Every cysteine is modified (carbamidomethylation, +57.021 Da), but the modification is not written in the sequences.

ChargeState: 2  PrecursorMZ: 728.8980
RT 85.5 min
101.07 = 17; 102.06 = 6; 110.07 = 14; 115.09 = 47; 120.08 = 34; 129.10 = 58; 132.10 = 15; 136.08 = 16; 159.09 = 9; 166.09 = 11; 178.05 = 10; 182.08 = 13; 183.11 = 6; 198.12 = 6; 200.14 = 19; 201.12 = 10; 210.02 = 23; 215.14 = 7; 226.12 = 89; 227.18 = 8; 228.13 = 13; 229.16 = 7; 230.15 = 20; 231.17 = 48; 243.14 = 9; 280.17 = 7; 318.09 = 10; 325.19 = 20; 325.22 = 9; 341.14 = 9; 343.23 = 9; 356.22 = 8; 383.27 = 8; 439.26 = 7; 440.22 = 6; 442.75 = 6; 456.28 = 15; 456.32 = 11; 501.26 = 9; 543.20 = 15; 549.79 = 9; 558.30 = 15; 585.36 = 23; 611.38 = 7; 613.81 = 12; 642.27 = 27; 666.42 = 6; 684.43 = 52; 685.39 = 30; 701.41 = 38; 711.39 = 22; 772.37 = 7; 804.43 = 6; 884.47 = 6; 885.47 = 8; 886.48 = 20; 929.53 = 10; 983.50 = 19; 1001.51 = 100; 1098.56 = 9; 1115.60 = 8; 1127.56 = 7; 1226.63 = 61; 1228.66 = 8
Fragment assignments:
m/z 101.07: Imm-Q
m/z 102.06: Imm-E
m/z 132.10: y1
m/z 230.15: b2
m/z 231.17: y2
m/z 318.09: int SDD
m/z 325.19: int PQV
m/z 325.22: b3-18
m/z 341.14: int DPQ
m/z 343.23: b3
m/z 356.22: int LLE
m/z 439.26: y4-17
m/z 440.22: int DPQV
m/z 456.28: y4
m/z 501.26: b9(2+)
m/z 549.79: b10(2+)
m/z 585.36: b5
m/z 613.81: b11(2+)
m/z 666.42: b6-18
m/z 684.43: b6
m/z 886.48: b8
m/z 983.50: b9-18
m/z 1001.51: b9
m/z 1098.56: b10
m/z 1226.63: b11
Interpretation: TKLLEVSDDPQVL
Certainty: 99%
Mods: none
Theoretical neutral mass: 1455.7821 Da
Error: -0.4 ppm
Intensity explained: 44%
Bond coverage: 9 of 12
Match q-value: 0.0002
Species: Homo sapiens
Residues the ladder does not order: T1-K2, L4-E5, S7-D8

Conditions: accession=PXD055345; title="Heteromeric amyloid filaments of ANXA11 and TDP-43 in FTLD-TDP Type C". Material from Homo sapiens was analysed. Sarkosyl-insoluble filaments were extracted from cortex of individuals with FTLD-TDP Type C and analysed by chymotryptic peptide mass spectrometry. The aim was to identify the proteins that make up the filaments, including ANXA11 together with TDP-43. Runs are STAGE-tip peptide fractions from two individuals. The enzyme used for digestion was chymotrypsin. Run on Q Exactive Plus, fragmented with HCD.